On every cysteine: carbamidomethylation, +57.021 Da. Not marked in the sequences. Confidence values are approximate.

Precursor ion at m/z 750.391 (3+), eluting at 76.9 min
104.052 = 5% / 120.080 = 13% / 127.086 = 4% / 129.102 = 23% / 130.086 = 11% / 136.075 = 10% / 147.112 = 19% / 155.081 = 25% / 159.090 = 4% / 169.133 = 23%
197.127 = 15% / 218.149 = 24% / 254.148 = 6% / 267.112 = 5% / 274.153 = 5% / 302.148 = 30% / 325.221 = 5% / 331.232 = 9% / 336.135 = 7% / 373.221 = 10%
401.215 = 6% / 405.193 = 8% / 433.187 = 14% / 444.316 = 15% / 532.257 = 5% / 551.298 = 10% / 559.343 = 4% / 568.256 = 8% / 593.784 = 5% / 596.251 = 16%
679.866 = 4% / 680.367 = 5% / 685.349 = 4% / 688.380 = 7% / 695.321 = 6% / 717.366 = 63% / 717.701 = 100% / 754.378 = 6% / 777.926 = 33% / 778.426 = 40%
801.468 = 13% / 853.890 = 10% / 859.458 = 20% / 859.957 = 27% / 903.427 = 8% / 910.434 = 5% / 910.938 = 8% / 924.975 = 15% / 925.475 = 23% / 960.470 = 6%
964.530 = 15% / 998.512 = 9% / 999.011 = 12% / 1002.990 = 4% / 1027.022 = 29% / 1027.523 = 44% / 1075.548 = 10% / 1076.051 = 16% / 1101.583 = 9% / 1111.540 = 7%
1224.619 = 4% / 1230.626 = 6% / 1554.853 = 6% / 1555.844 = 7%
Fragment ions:
y1 +K	147.112
y2 +A	218.149
y3 +L	331.232
y4 +I	444.316
y5 +D	559.343
y6 +E	688.380
y7 +L	801.468
y8 +Y	964.530
y9 +H	1101.583
y9++	551.298
y10 +E	1230.626
y11++ +K	679.866
y13 +PV	1554.853
y13++	777.926
y14++ +Y	859.458
y15++ +M	924.975
y16++ +F	998.512
y17++ +G	1027.022
y18++ +P	1075.548
y18+++	717.366
b2 +VP	197.127
b3 +G	254.148
b4 +F	401.215
b5 +M	532.257
b6 +Y	695.321
b15++	903.427
y1-H2O	129.102
y1-NH3	130.086
a2	169.133
a4	373.221
internal PGF	302.148
internal PVK	325.221
internal GFM	336.135
internal PGFM	433.187
internal PGFMY	596.251
Imm-M	104.052
Imm-F	120.080
Imm-Y	136.075
y11++ isotope	680.367
y18+++ isotope	717.701
y13++ isotope	778.426
y14++ isotope	859.957
y15++ isotope	925.475
y16++ isotope	999.011
y17++ isotope	1027.523
y18++ isotope	1076.051
y13 isotope	1555.844
Candidates:
  VPGFMYPVKEHYLEDILAK	99%
Formula: C107H161N23O28S | Theoretical neutral mass: 2248.1602 Da | Matched intensity: 87% | Bond coverage: 17 of 18 | From protein: ATP-dependent RNA helicase DHX30 (DHX30, Q7L2E3) | Organism: Homo sapiens | Neutral mass: 2248.151 Da | Residues whose order the peaks leave open: P7-V8

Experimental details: organism=Homo sapiens. Conditions of this sample: extract: whole proteome; method: triplex SILAC (light/medium/heavy), basic reversed-phase fractionation, Q Exactive; silac mix: light lenalidomide 1 uM, medium lenalidomide 10 uM, heavy DMSO; fraction: 22. The digesting enzyme was trypsin. Fragmentation method: HCD.